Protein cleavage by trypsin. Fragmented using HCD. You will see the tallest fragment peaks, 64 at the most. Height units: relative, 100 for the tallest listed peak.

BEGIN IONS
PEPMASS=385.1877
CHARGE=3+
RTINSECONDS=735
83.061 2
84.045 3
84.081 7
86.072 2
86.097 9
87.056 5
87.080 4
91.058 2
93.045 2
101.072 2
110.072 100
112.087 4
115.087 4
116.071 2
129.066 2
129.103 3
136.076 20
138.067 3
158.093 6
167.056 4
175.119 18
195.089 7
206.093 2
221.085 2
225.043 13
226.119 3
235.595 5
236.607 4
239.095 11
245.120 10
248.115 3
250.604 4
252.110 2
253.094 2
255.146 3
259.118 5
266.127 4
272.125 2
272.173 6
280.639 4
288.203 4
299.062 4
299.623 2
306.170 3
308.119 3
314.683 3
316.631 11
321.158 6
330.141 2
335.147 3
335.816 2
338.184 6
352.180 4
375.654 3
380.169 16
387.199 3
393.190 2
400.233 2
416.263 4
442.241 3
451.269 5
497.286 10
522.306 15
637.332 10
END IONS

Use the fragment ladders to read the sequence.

The precursor m/z of 385.1877 at charge 3+ translates to a neutral mass of 1152.541 Da.

From the C-terminus, the y series, with water plus one proton (19.018) as its origin:
y1 175.119: +156.101 = R
y2 338.184: +163.065 = Y
y3 451.269: +113.085 = L/I
y4 522.306: +71.037 = A
y5 637.332: +115.026 = D
Difference between MH+ and the last y ion: 516.22 = an unresolved gap

Reading from the N-terminal end, the b series starts at a proton (1.007):
b2 195.089: +194.082 = tentatively G + H, order unknown
b3 266.127: +71.038 = A
b4 380.169: +114.042 = N

Across the two ladders, b 380.169 to the complement of y 637.332: 137.05 = H

So far the sequence reads [gap 194.082]ANHDALYR, with masses in place of the unread parts. Leu and Ile weigh the same, so both are written L.

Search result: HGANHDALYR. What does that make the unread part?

HG weighs 194.080, for the gap of 194.082.
Peptide mass: 1152.542 Da (calculated).

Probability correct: 0.99
Ions assigned:
86.10	L/I immonium
87.06	N immonium
101.07	int GA-CO
110.07	H immonium
112.09	R-NH3 immonium
129.07	int GA
136.08	Y immonium
158.09	y1-NH3
175.12	y1
195.09	b2
248.12	b3-H2O
250.60	b5-NH3²⁺
252.11	int NH
253.09	int HD
259.12	b5²⁺
266.13	b3
308.12	b6-NH3²⁺
316.63	b6²⁺
321.16	y2-NH3
338.18	y2
380.17	b4
451.27	y3
522.31	y4
637.33	y5